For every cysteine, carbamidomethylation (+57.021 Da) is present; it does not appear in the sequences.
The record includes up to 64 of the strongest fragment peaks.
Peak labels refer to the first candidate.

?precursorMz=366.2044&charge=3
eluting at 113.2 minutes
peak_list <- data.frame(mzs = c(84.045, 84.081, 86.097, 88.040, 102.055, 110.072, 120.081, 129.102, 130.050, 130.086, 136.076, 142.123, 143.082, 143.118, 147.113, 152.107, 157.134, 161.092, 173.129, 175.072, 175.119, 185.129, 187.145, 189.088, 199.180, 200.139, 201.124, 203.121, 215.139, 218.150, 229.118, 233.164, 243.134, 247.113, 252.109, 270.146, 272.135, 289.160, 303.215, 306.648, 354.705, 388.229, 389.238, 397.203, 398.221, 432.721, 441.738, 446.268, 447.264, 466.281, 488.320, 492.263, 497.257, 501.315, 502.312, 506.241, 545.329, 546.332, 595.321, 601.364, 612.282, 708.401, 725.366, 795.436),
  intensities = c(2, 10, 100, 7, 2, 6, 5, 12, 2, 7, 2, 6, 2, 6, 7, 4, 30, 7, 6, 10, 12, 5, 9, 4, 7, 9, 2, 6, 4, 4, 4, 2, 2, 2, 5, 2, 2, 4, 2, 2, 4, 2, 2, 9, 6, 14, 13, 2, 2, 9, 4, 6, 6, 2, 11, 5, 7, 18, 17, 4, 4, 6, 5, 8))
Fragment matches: y1+ +R = 175.119; y2+ +K = 303.215; y3+ +Y = 466.281; y4+ +E = 595.321; y5+ +I = 708.401; y5++ = 354.705; y6+ +S = 795.436; y6++ = 398.221; y7++ +S = 441.738; y8++ +T = 492.263; b2+ +LT = 215.139; y4-H2O++ = 289.160; a2+ = 187.145; int TS-CO = 161.092; int SI-CO = 173.129; int SS = 175.072; int TS = 189.088; int SI = 201.124; int IE = 243.134; imm. E-H2O = 84.045; imm. K-NH3 = 84.081; imm. L/I = 86.097; imm. E = 102.055; imm. Y = 136.076
Rank 1: LTSSIEYKR (50%); alternatively LTSSLEYKR (50%)
Measured neutral mass: 1095.591 Da

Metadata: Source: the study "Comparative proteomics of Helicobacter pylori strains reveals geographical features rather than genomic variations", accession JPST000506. Sample conditions: organism: Helicobacter pylori. For digestion, trypsin was used.